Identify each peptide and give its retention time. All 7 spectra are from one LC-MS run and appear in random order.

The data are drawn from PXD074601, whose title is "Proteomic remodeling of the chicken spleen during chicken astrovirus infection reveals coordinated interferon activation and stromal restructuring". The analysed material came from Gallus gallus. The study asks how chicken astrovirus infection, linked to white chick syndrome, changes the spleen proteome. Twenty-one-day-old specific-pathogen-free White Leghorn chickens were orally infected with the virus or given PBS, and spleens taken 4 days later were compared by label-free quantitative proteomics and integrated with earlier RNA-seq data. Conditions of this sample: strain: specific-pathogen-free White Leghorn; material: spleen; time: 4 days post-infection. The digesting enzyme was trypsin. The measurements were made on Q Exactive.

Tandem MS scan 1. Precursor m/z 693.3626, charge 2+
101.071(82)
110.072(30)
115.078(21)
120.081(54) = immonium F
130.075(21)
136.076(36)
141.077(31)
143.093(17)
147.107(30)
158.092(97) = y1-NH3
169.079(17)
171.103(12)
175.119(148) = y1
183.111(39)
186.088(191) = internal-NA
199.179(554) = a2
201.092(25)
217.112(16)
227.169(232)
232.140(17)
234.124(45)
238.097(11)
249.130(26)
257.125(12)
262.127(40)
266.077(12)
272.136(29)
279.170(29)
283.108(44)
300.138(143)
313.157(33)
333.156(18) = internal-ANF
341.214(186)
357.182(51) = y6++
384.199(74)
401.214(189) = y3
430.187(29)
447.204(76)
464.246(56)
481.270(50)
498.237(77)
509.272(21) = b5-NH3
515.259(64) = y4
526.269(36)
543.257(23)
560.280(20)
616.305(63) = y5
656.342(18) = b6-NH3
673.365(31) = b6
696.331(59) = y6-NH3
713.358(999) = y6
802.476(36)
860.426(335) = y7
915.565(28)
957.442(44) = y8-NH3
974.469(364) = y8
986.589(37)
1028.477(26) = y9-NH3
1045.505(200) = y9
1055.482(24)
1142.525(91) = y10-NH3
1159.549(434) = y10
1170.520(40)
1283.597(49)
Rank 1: LINANFPTNPER (almost certain)
Retention time: 72.2 min

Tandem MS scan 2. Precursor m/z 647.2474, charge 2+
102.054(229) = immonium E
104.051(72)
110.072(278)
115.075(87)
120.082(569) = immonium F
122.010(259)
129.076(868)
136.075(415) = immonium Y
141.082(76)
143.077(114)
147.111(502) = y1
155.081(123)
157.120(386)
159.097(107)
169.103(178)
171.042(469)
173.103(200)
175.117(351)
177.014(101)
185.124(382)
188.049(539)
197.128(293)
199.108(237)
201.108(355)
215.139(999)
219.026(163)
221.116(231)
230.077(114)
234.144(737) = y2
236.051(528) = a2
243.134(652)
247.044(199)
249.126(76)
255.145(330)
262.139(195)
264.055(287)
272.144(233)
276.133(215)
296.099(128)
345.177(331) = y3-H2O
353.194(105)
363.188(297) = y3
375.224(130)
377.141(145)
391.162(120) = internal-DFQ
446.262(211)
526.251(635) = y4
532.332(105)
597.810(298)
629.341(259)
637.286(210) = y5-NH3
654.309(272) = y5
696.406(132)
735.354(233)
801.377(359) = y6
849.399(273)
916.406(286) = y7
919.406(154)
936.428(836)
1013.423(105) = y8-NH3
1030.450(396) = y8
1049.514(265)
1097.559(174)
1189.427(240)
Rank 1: NC[+45.9877]NDFQYESK (almost certain)
Retention time: 56.3 min

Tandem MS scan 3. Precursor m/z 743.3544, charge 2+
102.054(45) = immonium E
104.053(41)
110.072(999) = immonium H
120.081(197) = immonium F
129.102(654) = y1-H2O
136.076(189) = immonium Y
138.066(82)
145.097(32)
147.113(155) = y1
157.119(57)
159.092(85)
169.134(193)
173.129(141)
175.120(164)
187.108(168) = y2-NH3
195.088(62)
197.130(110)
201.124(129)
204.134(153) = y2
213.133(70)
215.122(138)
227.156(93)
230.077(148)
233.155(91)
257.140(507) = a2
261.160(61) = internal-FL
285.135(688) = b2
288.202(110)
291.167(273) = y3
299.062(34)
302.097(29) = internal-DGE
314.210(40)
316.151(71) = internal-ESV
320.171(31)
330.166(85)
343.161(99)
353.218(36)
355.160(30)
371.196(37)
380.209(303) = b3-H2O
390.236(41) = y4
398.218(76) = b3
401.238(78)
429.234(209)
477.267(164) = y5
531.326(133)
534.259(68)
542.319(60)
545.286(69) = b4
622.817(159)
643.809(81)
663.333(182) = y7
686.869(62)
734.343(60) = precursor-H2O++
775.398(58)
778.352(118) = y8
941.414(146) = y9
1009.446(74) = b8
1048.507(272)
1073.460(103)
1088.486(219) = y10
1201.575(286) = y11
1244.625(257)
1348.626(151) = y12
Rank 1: HFLFYDGESVSGK (almost certain)
Retention time: 84.4 min

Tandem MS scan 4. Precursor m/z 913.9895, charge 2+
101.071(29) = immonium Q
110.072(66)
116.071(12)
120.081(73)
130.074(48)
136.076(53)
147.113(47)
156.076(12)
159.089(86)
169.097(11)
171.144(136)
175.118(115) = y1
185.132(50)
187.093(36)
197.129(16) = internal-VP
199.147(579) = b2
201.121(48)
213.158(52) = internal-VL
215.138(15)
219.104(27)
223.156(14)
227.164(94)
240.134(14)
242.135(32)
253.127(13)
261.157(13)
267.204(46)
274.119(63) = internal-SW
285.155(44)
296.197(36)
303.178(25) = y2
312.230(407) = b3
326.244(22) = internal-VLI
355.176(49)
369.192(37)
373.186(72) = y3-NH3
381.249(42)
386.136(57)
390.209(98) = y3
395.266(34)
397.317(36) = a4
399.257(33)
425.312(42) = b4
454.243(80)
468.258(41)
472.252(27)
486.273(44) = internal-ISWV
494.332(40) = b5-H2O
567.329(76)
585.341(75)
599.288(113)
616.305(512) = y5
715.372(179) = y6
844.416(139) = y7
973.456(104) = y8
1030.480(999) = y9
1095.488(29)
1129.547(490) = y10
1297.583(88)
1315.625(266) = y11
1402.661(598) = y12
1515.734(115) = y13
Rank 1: VVLISWVGEEVPESQR (almost certain)
Retention time: 124.6 min

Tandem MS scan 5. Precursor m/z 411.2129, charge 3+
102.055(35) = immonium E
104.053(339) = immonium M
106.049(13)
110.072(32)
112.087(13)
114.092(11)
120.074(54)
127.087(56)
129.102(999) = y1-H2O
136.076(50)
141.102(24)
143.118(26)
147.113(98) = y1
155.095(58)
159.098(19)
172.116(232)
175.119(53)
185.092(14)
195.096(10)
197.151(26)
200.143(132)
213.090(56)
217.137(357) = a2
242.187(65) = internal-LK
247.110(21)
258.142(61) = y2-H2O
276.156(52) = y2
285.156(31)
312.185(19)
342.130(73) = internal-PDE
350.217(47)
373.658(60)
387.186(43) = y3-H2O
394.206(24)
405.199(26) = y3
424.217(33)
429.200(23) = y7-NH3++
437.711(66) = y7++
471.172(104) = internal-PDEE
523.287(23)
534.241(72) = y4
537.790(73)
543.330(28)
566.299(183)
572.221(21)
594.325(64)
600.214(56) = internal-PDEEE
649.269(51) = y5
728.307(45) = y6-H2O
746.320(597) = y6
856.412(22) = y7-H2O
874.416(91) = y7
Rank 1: MILKPDEEEK (almost certain)
Retention time: 37.1 min

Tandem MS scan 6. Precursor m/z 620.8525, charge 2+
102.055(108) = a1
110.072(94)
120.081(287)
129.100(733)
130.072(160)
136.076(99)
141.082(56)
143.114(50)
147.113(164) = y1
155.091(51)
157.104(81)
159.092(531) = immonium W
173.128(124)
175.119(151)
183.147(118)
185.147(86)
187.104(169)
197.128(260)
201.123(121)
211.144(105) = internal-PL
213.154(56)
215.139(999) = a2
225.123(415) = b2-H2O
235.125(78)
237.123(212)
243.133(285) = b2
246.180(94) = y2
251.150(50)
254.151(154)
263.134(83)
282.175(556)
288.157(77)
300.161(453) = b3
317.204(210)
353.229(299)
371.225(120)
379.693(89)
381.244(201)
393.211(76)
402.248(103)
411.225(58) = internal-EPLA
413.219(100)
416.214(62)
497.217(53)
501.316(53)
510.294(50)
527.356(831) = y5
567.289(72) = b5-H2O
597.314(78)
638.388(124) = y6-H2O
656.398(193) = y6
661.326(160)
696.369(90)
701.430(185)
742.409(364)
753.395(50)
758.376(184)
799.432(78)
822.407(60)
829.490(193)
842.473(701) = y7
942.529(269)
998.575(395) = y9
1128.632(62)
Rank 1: ELGVWEPLAVK (almost certain)
Retention time: 117.0 min

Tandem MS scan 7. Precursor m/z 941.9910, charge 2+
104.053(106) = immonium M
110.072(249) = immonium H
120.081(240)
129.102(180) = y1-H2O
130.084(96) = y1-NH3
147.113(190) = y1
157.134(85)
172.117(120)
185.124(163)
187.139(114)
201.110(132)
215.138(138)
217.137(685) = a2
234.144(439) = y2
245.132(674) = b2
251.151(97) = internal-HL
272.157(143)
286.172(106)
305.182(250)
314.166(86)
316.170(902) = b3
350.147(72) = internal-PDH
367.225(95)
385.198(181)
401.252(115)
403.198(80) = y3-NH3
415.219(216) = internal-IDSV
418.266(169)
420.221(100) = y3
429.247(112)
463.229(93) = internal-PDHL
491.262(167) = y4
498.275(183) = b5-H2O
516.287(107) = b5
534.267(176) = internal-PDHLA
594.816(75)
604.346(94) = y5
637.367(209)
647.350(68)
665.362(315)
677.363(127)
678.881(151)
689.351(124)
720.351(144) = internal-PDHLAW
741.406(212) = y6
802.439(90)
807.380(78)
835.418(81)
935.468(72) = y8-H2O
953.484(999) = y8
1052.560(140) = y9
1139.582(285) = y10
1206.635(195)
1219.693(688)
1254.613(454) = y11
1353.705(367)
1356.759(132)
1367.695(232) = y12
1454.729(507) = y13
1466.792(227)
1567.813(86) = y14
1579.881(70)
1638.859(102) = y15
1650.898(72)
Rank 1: MIALSIDSVPDHLAWSK (almost certain)
Retention time: 127.3 min